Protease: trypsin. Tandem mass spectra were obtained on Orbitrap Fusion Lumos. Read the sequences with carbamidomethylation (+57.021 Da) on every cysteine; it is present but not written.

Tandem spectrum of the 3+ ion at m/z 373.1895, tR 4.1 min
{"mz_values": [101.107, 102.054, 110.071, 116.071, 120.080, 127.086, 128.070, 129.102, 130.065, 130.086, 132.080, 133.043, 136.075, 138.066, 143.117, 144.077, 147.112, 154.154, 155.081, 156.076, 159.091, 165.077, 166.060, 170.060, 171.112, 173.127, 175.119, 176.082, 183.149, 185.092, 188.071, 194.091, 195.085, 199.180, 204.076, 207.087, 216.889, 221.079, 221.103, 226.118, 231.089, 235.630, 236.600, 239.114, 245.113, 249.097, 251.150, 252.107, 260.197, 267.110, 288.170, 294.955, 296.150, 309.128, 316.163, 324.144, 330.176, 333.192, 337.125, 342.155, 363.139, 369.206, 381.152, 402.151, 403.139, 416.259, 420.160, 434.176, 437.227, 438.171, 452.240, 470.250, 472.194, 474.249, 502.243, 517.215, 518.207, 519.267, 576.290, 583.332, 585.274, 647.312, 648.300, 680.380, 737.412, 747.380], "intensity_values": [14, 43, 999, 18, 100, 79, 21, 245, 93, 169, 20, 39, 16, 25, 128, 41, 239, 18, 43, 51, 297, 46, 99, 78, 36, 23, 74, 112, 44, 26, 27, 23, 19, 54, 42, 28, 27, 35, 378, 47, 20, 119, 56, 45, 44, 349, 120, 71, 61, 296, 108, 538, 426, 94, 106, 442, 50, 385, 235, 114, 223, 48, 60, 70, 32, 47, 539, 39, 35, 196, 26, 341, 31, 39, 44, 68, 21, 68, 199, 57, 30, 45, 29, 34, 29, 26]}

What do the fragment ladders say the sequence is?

The neutral mass calculated from the precursor m/z 373.1895 and charge 3+ is 1116.547 Da.

From the C-terminus, the y series, with water plus one proton (19.018) as its origin:
y1 147.112: +128.094 = K
y2 333.192: +186.080 = W
y3 470.250: +137.058 = H
y4 583.332: +113.082 = L/I
y5 680.380: +97.048 = P
y6 737.412: +57.032 = G
What is left from the last y ion to MH+: 380.14 = an unassigned stretch

b series, read from the N-terminus, starting from a proton (1.007):
b2 267.110: +266.103 = a gap that may be E + H (this step gives no order)
b3 381.152: +114.042 = N
b4 438.171: +57.019 = G
b6 648.300: +210.129 = a gap that may be L/I + P (this step gives no order)
Step from the final b ion to the whole peptide (MH+ - H2O): 451.24 = an unassigned stretch

Result: [gap 266.103]NGPLHWK, incomplete where a mass is shown. L stands for leucine or isoleucine, which have the same mass.

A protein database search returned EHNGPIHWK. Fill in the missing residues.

- EH: calculated 266.102, observed 266.103
Whole peptide: calculated 1116.546 Da, measured 1116.547.

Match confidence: 0.99
Peak labels: 147.112 -> y1, 333.192 -> y2, 470.250 -> y3, 235.630 -> y3^2, 583.332 -> y4, 680.380 -> y5, 737.412 -> y6, 369.206 -> y6^2, 330.176 -> y8^3, 267.110 -> b2, 381.152 -> b3, 438.171 -> b4, 648.300 -> b6, 129.102 -> y1-H2O, 130.086 -> y1-NH3, 316.163 -> y2-NH3, 452.240 -> y3-H2O, 249.097 -> b2-H2O, 363.139 -> b3-H2O, 420.160 -> b4-H2O, 517.215 -> b5-H2O, 518.207 -> b5-NH3, 102.054 -> a1, 239.114 -> a2, 127.086 -> GP-CO internal, 155.081 -> GP internal, 251.150 -> IH internal, 252.107 -> HN internal, 296.150 -> HW-CO internal, 309.128 -> HNG internal, 324.144 -> HW internal, 437.227 -> IHW internal, 101.107 -> immonium K, 110.071 -> immonium H, 159.091 -> immonium W